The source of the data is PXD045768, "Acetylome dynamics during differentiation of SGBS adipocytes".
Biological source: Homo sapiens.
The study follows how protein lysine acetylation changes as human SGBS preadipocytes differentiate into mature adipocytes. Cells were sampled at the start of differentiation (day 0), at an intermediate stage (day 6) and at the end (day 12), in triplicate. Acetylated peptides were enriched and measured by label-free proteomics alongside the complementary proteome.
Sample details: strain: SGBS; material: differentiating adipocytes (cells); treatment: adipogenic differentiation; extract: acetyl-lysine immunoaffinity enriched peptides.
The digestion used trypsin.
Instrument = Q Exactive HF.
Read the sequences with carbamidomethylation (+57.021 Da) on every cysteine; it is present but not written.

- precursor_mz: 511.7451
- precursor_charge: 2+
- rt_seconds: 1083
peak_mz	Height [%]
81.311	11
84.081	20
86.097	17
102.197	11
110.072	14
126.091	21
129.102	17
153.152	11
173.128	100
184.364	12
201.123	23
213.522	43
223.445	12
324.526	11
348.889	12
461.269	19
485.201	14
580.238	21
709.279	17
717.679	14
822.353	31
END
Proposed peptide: TVLEDGCTK
Conf.: favoured
Observed mass: 1021.476 Da
Ions assigned: 84.081 = Imm-K-NH3, 86.097 = Imm-L/I, 129.102 = y1-H2O, 173.128 = a2, 201.123 = b2, 580.238 = y5, 709.279 = y6, 822.353 = y7